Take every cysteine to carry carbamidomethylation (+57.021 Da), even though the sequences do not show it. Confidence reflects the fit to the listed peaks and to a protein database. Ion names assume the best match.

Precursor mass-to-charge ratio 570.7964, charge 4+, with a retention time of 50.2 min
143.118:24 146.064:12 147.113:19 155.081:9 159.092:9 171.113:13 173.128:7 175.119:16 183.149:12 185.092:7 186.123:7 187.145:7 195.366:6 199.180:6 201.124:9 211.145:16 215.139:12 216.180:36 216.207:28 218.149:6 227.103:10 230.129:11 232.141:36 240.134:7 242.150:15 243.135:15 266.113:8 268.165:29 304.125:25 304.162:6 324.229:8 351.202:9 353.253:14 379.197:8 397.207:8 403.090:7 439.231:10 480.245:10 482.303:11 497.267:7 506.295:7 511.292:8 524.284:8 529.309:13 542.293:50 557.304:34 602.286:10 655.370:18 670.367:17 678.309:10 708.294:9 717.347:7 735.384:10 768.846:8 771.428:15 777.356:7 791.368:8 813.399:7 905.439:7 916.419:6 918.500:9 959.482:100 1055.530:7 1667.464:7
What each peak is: {"y1": 175.12, "y2": 232.14, "int(LPL)": 324.23, "b4-NH3": 397.21, "b5-H2O": 524.28, "b5": 542.29, "y5": 557.30, "int(PESEQH)": 708.29, "y7": 771.43, "y14++": 813.40, "y8": 918.50}
Candidate: KPTSQIPESEQHFTLPLDGR 90%
Mods: none | Elemental formula: C100H158N28O33 | Calculated monoisotopic mass: 2279.1546 Da | Bond coverage: 7 of 19 | Order not fixed by the main ion series: K1-Q5, P7-H12, T14-L15, P16-D18

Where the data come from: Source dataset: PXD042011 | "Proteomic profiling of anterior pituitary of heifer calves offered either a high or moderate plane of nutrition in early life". The sample comes from Bos taurus. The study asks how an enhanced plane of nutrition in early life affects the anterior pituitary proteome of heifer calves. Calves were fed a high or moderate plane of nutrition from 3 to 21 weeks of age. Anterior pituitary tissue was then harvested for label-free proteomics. Recorded for this sample: material: anterior pituitary; time: 21 weeks of age. Digest: trypsin. Instrument and fragmentation method: Q Exactive HF, HCD.